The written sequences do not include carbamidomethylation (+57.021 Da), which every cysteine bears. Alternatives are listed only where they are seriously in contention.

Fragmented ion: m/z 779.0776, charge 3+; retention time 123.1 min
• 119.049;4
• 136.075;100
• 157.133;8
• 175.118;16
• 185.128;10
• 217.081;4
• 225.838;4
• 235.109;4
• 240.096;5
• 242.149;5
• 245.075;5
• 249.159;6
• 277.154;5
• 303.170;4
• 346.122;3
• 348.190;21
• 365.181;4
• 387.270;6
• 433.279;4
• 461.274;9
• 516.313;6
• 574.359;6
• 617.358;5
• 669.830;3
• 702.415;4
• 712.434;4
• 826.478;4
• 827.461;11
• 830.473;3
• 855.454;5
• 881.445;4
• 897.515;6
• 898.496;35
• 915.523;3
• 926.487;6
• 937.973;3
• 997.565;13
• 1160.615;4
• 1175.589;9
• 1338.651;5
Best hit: LAYLLQQTDEYVAN[Ammonia-loss]LTELVR
Match probability: 75%
Labelled peaks: {"Y immonium": 136.075, "a2": 157.133, "y1": 175.118, "b2": 185.128, "internal TD": 217.081, "internal AY": 235.109, "internal LQ": 242.149, "internal DE": 245.075, "internal YL-CO": 249.159, "internal YL": 277.154, "internal TDE": 346.122, "b3": 348.190, "y3": 387.270, "a4": 433.279, "b4": 461.274, "y4": 516.313, "b5": 574.359, "y5": 617.358, "b6": 702.415, "y6-H2O": 712.434, "y7": 827.461, "b7": 830.473, "y8": 898.496, "y16^2": 937.973, "y9": 997.565, "y10": 1160.615, "b10": 1175.589, "b11": 1338.651}

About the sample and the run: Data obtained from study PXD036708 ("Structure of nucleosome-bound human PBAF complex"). The sample was sourced from Homo sapiens. PBAF (expressed in Expi293F cells) mixed 1:1 with acetylated nucleosome plus ADP-BeF3, cross-linked with DSS, acetone precipitated, reduced, alkylated, trypsin digested, C18 desalted; EASY-nLC, Q Exactive DDA, pLink2 analysis. Experimental condition: strain: Expi293F; material: purified recombinant PBAF complex bound to acetylated nucleosome; treatment: DSS cross-linking with ADP-BeF3. Proteolysis was carried out with trypsin. Instrument: Q Exactive, HCD.